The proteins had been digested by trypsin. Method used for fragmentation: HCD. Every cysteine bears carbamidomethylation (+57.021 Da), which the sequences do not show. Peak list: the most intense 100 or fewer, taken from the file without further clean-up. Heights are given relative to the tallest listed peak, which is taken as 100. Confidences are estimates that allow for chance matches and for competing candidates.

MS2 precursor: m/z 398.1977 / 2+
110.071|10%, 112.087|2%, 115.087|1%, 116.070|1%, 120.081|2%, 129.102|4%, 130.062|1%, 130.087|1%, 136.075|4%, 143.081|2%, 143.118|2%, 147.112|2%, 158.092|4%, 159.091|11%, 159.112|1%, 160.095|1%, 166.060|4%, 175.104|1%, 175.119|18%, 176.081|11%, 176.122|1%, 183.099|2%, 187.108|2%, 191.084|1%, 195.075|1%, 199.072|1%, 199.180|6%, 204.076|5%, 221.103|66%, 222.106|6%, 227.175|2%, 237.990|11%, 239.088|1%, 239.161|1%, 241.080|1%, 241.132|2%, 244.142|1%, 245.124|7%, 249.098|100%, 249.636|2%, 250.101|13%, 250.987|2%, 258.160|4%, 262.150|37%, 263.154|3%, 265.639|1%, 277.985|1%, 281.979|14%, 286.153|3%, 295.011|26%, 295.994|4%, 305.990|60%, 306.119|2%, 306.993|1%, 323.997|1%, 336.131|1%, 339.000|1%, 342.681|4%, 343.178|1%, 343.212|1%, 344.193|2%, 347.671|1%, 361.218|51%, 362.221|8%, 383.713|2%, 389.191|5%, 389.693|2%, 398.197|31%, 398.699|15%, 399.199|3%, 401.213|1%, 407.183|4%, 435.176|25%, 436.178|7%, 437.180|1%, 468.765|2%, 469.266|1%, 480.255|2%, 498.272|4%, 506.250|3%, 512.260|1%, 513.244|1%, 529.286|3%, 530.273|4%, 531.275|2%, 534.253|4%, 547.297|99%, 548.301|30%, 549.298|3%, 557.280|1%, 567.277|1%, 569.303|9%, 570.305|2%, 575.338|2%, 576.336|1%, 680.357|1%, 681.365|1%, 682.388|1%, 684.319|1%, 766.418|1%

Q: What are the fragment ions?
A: 175.119 [y1 +R], 262.150 [y2 +S], 361.218 [y3 +V], 547.297 [y4 +W], 342.681 [y5^2 +H], 249.098 [b2 +[Gln->pyro-Glu]-QH], 435.176 [b3 +W], 158.092 [y1-NH3], 244.142 [y2-H2O], 245.124 [y2-NH3], 343.212 [y3-H2O], 344.193 [y3-NH3], 529.286 [y4-H2O], 530.273 [y4-NH3], 265.639 [y4-NH3^2], 221.103 [a2], 407.183 [a3], 389.191 [precursor-H2O^2], 398.197 [precursor^2], 159.112 [int. VS-CO], 187.108 [int. VS], 258.160 [int. WV-CO], 286.153 [int. WV], 110.071 [immonium H], 112.087 [immonium R-NH3], 159.091 [immonium W], 160.095 [immonium W 13C], 176.122 [y1 13C], 222.106 [a2 13C], 250.101 [b2 13C], 263.154 [y2 13C], 362.221 [y3 13C], 389.693 [precursor-H2O^2 13C], 398.699 [precursor^2 13C], 399.199 [precursor^2 13C2], 436.178 [b3 13C], 437.180 [b3 13C2], 531.275 [y4-NH3 13C], 548.301 [y4 13C]

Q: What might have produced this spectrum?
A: [Gln->pyro-Glu]-QHWVSR
How sure: 99%

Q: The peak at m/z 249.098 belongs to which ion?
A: The identity of the m/z 249.098 peak is b2: the first 2 residues (QH), charge 1+.

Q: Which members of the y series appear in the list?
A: y1, y2, y3, y4 and y5.

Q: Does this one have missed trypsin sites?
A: None were missed.